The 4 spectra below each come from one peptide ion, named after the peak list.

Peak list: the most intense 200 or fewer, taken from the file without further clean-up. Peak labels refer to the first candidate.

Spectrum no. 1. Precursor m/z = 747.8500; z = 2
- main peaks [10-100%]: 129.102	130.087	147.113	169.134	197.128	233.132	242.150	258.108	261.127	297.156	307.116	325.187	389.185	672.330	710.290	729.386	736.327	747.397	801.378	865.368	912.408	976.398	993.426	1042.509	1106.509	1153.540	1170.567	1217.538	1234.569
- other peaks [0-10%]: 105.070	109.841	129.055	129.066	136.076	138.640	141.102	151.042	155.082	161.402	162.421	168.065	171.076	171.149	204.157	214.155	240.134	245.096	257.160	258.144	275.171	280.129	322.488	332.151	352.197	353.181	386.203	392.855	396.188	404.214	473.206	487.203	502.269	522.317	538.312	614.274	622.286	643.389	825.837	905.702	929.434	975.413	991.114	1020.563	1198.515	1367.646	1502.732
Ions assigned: 147.113 -> y1 +K, 275.171 -> y2 +Q, 404.214 -> y3 +E, 622.286 -> y5 +M[Oxidation]A, 736.327 -> y6 +N, 865.368 -> y7 +E, 993.426 -> y8 +Q, 1106.509 -> y9 +I, 1234.569 -> y10 +Q, 261.127 -> b2 +M[Oxidation]I, 389.185 -> b3 +Q, 502.269 -> b4 +I, 129.102 -> y1-H2O, 130.087 -> y1-NH3, 257.160 -> y2-H2O, 258.144 -> y2-NH3, 386.203 -> y3-H2O, 672.330 -> y6-CH4SO, 801.378 -> y7-CH4SO, 929.434 -> y8-CH4SO, 975.413 -> y8-H2O, 976.398 -> y8-NH3, 1042.509 -> y9-CH4SO, 1170.567 -> y10-CH4SO, 1217.538 -> y10-NH3, 197.128 -> b2-CH4SO, 325.187 -> b3-CH4SO, 233.132 -> a2, 214.155 -> int IQ-CO, 242.150 -> int IQ, 258.108 -> int QE
Top candidate: M[Oxidation]IQIQENM[Oxidation]AEQK - 99%
PTMs: oxidation on M1 and oxidation on M8
Intensity explained: 51%
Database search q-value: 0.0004
Order not fixed by the main ion series: M1-I2, M8-A9

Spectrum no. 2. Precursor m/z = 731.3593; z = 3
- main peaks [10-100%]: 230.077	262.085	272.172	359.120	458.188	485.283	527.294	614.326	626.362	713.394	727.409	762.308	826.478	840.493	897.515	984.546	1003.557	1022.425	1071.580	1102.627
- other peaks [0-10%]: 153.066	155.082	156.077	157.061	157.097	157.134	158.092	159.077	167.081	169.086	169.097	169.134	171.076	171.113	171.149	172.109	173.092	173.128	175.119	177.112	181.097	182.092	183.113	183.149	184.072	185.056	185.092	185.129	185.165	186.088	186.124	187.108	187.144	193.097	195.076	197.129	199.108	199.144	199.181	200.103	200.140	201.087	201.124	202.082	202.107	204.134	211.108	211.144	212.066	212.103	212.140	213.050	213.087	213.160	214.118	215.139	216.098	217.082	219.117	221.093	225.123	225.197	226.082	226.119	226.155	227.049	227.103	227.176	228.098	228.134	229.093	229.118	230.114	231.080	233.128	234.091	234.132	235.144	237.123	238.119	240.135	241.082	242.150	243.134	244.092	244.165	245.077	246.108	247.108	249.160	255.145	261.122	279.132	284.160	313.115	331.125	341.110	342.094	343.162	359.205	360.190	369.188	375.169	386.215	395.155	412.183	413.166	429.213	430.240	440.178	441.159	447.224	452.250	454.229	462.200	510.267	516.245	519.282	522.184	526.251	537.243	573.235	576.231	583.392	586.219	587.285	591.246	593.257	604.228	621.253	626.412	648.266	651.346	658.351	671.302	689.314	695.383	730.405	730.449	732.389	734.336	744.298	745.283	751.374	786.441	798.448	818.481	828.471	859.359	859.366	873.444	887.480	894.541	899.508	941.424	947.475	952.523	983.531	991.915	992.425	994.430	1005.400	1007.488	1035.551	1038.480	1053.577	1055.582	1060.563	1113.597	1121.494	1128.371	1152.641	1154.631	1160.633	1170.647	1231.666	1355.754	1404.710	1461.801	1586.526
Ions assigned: 175.119 -> y1 +R, 272.172 -> y2 +P, 359.205 -> y3 +S, 430.240 -> y4 +A, 527.294 -> y5 +P, 626.362 -> y6 +V, 713.394 -> y7 +S, 826.478 -> y8 +L, 897.515 -> y9 +A, 984.546 -> y10 +S, 1071.580 -> y11 +S, 1170.647 -> y12 +V, 262.085 -> b2 +TC[Carbamidomethyl], 375.169 -> b3 +L, 462.200 -> b4 +S, 591.246 -> b5 +E, 648.266 -> b6 +G, 762.308 -> b7 +N, 859.359 -> b8 +P, 1022.425 -> b9 +Y, 1121.494 -> b10 +V, 158.092 -> y1-NH3, 255.145 -> y2-NH3, 510.267 -> y5-NH3, 695.383 -> y7-H2O, 1053.577 -> y11-H2O, 1152.641 -> y12-H2O, 658.351 -> y13-H2O^2, 573.235 -> b5-H2O, 744.298 -> b7-H2O, 745.283 -> b7-NH3, 1005.400 -> b9-NH3, 234.091 -> a2, 994.430 -> a9, 228.098 -> int SSA-H2O, 246.108 -> int SSA, 284.160 -> int SVP, 360.190 -> int PYV, 447.224 -> int PYVS
Top candidate: TC[Carbamidomethyl]LSEGNPYVSSALSVPASPR - 99%
PTMs: carbamidomethylation on C2
Intensity explained: 37%
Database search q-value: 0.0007
Order not fixed by the main ion series: T1-C2

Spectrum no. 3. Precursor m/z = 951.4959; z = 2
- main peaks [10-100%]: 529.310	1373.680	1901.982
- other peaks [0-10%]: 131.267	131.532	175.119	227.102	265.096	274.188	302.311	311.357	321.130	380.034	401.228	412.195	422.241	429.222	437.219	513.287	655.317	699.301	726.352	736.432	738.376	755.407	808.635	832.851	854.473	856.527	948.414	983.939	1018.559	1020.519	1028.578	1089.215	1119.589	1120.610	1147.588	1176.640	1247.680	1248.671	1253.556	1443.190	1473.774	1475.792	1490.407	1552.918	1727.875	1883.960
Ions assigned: 175.119 -> y1 +R, 274.188 -> y2 +V, 529.310 -> y5 +PAS, 755.407 -> y7 +PE, 854.473 -> y8 +V, 1176.640 -> y12, 1247.680 -> y13 +A, 1473.774 -> y15 +PE, 429.222 -> b4, 655.317 -> b6 +PE, 726.352 -> b7 +A, 1147.588 -> b12, 1373.680 -> b14 +PE, 1727.875 -> b18, 738.376 -> y7-NH3, 412.195 -> b4-NH3, 401.228 -> a4, 1119.589 -> a12, 1901.982 -> parent, 422.241 -> int PGPAV
Top candidate: NSARPEAPGPAVPEPASVR - 90%
PTMs: none
Intensity explained: 85%
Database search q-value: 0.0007
Order not fixed by the main ion series: N1-R4, P5-E6, P8-A11, P13-E14, P15-S17

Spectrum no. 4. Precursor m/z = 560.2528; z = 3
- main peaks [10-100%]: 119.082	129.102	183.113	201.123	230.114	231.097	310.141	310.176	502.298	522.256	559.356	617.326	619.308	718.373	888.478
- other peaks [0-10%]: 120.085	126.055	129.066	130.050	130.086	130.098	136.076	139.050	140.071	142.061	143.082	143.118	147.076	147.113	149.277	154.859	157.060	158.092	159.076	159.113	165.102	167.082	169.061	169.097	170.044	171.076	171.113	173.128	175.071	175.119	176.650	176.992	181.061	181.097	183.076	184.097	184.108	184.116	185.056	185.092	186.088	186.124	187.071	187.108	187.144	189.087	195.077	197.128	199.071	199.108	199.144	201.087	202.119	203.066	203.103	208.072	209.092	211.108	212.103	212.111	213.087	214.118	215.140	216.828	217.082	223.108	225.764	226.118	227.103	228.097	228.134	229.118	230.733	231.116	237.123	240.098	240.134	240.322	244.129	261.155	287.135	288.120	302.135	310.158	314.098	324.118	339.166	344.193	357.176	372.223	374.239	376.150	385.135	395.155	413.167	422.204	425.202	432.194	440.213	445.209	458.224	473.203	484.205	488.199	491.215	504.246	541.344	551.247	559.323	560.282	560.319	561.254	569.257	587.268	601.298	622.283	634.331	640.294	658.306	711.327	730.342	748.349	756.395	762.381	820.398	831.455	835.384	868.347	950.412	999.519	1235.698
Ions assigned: 147.113 -> y1 +K, 310.176 -> y2 +Y, 425.202 -> y3 +D, 522.256 -> y4 +P, 619.308 -> y5 +P, 310.158 -> y5^2, 748.349 -> y6 +E, 835.384 -> y7 +S, 950.412 -> y8 +D, 229.118 -> b2 +EV, 357.176 -> b3 +Q, 458.224 -> b4 +T, 587.268 -> b5 +E, 658.306 -> b6 +A, 129.102 -> y1-H2O, 130.086 -> y1-NH3, 147.076 -> y2-NH3^2, 504.246 -> y4-H2O, 601.298 -> y5-H2O, 730.342 -> y6-H2O, 211.108 -> b2-H2O, 339.166 -> b3-H2O, 440.213 -> b4-H2O, 569.257 -> b5-H2O, 640.294 -> b6-H2O, 711.327 -> b7-H2O, 201.123 -> a2, 302.135 -> int TEA, 310.141 -> int PPD, 376.150 -> int PDY, 473.203 -> int PPDY, 136.076 -> imm(Y), 212.111 -> b2-H2O+i
Top candidate: EVQTEAADSEPPDYK - 99%
PTMs: none
Intensity explained: 37%
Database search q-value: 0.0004
Order not fixed by the main ion series: E1-V2

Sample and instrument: Species listed for the study: Homo sapiens and Mus musculus. The digestion used trypsin. Acquisition instrument: Q Exactive. Fragments with a clear isotope pattern were recalculated as singly charged ions.